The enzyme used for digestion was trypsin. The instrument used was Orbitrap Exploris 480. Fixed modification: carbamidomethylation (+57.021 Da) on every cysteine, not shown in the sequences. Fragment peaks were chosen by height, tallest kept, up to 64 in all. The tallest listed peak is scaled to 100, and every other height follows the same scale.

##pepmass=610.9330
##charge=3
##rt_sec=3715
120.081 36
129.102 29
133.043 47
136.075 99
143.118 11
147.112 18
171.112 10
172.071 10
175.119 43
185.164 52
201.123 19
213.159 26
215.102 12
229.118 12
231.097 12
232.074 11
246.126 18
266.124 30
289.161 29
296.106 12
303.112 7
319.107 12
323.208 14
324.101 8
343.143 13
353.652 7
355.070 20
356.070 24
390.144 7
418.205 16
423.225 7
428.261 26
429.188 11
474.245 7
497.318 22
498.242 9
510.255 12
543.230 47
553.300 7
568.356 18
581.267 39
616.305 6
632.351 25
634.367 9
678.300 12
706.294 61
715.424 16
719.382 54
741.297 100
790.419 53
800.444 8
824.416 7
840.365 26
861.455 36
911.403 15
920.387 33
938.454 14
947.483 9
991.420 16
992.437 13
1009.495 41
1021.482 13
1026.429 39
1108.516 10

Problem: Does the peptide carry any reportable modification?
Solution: No, nothing to report.

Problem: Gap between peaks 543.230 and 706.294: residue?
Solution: Here the gap is 163.064, a match for tyrosine (Y) with its residue mass of 163.063.

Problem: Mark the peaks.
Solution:
175.119 → y1
289.161 → y2
418.205 → y3
581.267 → y4
741.297 → y5
840.365 → y6
911.403 → y7
1026.429 → y8
266.124 → b2
429.188 → b3
543.230 → b4
706.294 → b5
353.652 → b5²⁺
920.387 → b7
991.420 → b8
678.300 → a5
143.118 → internal AV-CO
171.112 → internal AV
215.102 → internal VD
296.106 → internal CY-CO
324.101 → internal CY
133.043 → immonium C(cam)
136.075 → immonium Y

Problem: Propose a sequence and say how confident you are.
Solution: HQYNYVDAVCYENR
Estimated confidence: 99%

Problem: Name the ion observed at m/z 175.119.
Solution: The ion at m/z 175.119 is y1, corresponding to the last residue (R), charge 1+.

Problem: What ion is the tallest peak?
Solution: The signal at m/z 741.297 is annotated y5: the last 5 residues (CYENR), charge 1+.